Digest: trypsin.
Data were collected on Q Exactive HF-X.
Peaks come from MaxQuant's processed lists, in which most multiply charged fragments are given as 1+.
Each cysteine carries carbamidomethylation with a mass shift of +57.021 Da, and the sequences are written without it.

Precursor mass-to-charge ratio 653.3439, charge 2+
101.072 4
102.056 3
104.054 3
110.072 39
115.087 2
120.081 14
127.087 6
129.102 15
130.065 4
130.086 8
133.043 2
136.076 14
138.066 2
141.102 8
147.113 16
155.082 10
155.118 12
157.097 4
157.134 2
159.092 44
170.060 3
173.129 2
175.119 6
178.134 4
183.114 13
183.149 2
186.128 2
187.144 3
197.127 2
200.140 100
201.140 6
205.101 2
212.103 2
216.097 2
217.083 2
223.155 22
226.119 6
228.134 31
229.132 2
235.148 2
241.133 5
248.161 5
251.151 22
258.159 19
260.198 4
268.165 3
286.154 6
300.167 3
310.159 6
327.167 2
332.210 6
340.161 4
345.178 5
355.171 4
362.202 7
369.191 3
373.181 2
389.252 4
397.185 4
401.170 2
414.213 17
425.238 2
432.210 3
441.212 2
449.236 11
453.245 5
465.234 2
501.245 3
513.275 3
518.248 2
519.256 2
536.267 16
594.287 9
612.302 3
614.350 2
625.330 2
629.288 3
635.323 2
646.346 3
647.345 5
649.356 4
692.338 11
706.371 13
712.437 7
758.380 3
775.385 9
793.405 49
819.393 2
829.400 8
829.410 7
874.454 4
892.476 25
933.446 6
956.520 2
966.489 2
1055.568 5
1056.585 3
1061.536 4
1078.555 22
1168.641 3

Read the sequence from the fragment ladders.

Precursor at m/z 653.3439 and 2+, hence neutral mass 1304.673 Da.

y ladder (C-terminus first), start = water + proton (19.018):
y1 147.113: +128.095 = K
y2 248.161: +101.048 = T
y3 362.202: +114.041 = N
y4 449.236: +87.034 = S
y5 536.267: +87.031 = S
y6 649.356: +113.089 = L/I
y7 706.371: +57.015 = G
y8 793.405: +87.034 = S
y9 892.476: +99.071 = V
y10 1078.555: +186.079 = W
Subtract the last y ion from the whole peptide (MH+): 227.13 = maybe A + R, or L/I + N, or Q + V; order not shown

The b ladder begins at 1.007 (a proton) and is read from the N-terminus:
b2 228.134: +227.127 = maybe A + R, or L/I + N, or Q + V; order not shown
b3 414.213: +186.079 = W
b4 513.275: +99.062 = V

Together the steps give [227.127]WVSGLSSNTK, with each open stretch written as its mass. Each L may be isoleucine.

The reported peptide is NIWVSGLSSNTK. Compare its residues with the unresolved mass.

227.127 Da is NI, whose residues add up to 227.127.
The whole peptide comes to 1304.672 Da, against 1304.673 measured.

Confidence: 0.99
Annotation:
147.113,y_1
248.161,y_2
362.202,y_3
449.236,y_4
536.267,y_5
649.356,y_6
706.371,y_7
793.405,y_8
892.476,y_9
1078.555,y_10
228.134,b_2
414.213,b_3
513.275,b_4
129.102,y_1-H2O
130.086,y_1-NH3
345.178,y_3-NH3
432.210,y_4-NH3
775.385,y_8-H2O
874.454,y_9-H2O
1061.536,y_10-NH3
397.185,b_3-NH3
200.140,a_2
216.097,int NT
258.159,int WV-CO
286.154,int WV
159.092,imm(W)